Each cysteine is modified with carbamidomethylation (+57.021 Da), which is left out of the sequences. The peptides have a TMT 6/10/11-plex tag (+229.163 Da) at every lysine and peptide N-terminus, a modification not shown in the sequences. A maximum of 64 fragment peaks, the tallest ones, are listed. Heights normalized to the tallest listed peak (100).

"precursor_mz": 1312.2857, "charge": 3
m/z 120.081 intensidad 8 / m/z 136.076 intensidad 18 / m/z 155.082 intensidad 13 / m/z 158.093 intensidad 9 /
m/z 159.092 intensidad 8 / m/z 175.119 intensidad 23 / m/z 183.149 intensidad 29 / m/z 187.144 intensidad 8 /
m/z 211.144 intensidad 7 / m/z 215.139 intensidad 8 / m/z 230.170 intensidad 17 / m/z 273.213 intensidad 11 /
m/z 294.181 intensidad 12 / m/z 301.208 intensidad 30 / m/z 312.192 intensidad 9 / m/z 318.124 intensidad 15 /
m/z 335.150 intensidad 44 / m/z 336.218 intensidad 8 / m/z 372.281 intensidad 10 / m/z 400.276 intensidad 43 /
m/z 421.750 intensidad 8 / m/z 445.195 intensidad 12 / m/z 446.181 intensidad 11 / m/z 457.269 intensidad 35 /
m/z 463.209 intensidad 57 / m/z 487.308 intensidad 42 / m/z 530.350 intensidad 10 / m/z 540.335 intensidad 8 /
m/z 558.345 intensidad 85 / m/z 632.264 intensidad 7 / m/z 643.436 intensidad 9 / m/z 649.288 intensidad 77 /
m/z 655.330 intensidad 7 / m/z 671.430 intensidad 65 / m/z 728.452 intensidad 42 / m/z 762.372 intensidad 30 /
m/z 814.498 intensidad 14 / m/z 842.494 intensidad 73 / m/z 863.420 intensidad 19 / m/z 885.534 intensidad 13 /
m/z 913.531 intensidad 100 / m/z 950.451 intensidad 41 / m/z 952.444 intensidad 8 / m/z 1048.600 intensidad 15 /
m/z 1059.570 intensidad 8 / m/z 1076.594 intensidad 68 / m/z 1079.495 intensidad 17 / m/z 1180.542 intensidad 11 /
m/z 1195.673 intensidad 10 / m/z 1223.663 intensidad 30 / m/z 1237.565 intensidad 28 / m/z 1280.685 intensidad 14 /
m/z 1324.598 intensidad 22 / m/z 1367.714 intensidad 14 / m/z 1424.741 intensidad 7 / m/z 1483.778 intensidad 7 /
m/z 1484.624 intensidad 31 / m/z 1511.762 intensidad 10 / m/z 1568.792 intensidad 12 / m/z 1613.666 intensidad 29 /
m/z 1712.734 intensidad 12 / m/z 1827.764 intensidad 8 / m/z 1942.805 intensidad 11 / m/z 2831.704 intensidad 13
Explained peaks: 120.081 imm(F); 136.076 imm(Y); 155.082 GP internal; 158.093 y1-NH3; 159.092 imm(W); 175.119 y1; 183.149 PI-CO internal; 187.144 IT-CO internal; 211.144 PI internal; 215.139 IT internal; 230.170 whole tag; 273.213 a1; 294.181 PIT-H2O internal; 301.208 b1; 312.192 PIT internal; 318.124 y2-NH3; 335.150 y2; 372.281 a2; 400.276 b2; 445.195 y3-H2O; 446.181 y3-NH3; 463.209 y3; 487.308 b3; 530.350 a4; 540.335 b4-H2O; 558.345 b4; 632.264 y4-NH3; 643.436 a5; 649.288 y4; 655.330 PITLDD internal; 671.430 b5; 728.452 b6; 762.372 y5; 814.498 a7; 842.494 b7; 863.420 y6; 885.534 a8; 913.531 b8; 950.451 y7; 1048.600 a9; 1059.570 b9-NH3; 1076.594 b9; 1079.495 y8; 1180.542 y9; 1195.673 a10; 1223.663 b10; 1237.565 y10; 1280.685 b11; 1324.598 y11; 1367.714 b12; 1424.741 b13; 1483.778 a14; 1484.624 y12; 1511.762 b14; 1568.792 b15; 1613.666 y13; 1712.734 y14; 1827.764 y15; 1942.805 y16
Proposed peptides:
#1 AVSALGNAYFGSGSGPITLDDVECSGTESTLWQCR [99%]
Calculated mass: 3933.8352 Da
Mass error: +0.0 ppm
Matched intensity: 95%
Backbone bonds with an ion: 31 of 34
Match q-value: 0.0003
Protein: Scavenger receptor cysteine-rich domain-containing protein DMBT1 (DMBT1, Q9UGM3)
Taxon: Homo sapiens
Observed mass: 3933.835 Da
Order not shown by the fragments: P16-L19

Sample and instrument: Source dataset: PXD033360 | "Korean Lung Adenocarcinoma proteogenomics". The sample was prepared from Homo sapiens. Experimental condition: material: lung tissue; clinical group: never-smoker lung adenocarcinoma without EGFR or ALK alteration; extract: tryptic peptides, high-pH reversed-phase fraction, global proteome; fraction: 18. Enzymatic digestion was performed using trypsin. How were the spectra acquired? On Q Exactive, using HCD.